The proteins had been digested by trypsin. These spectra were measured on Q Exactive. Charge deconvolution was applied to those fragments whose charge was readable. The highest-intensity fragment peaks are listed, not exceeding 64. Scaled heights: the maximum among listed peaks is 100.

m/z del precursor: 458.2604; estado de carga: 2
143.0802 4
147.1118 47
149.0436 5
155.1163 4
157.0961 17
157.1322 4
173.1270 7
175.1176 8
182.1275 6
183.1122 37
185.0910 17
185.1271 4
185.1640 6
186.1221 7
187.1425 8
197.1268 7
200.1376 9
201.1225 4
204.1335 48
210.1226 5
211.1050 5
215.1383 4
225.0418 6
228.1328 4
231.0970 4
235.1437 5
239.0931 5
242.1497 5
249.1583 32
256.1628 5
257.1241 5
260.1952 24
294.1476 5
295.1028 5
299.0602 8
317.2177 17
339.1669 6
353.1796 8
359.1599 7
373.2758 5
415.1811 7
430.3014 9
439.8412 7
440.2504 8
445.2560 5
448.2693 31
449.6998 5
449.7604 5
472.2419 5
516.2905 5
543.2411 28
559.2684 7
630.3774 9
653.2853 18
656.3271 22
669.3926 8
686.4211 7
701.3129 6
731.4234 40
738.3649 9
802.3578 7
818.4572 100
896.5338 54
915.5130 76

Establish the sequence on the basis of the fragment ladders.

At charge 2+, a precursor m/z of 458.2604 gives a neutral mass of 914.506 Da.

y ladder (C-terminus first), start = water + proton (19.018):
y1 147.1118: +128.0940 = K
y2 260.1952: +113.0834 = L/I
y3 373.2758: +113.0806 = L/I
y5 630.3774: +257.1016 = perhaps A + W, or E + Q (order unknown)
y6 731.4234: +101.0460 = T
y7 818.4572: +87.0338 = S
Final y -> MH+: 97.06 = P

b ladder, starting at 1.007 for a proton, read from the N-terminus:
b2 185.0910: +184.0837 = perhaps P + S (order unknown)
b4 415.1811: +230.0901 = perhaps E + T, or M + V (order unknown)
b5 543.2411: +128.0600 = Q
b6 656.3271: +113.0860 = L/I
The gap from the last b ion to the whole peptide (MH+, less water) is 241.18, which corresponds to perhaps K + L/I (order unknown)

Between the cleavages of b 415.1811 and y 630.3774, by the precursor mass: 129.04 = E

Peptide: PSTEQLLK | calculated mass: 914.507 Da. The ladders do not distinguish L from I.

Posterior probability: 0.99
Explained peaks:
147.11  y1
157.10  a2
185.09  b2
260.20  y2
373.28  y3
415.18  b4
543.24  b5
630.38  y5
656.33  b6
731.42  y6
818.46  y7
915.51  prec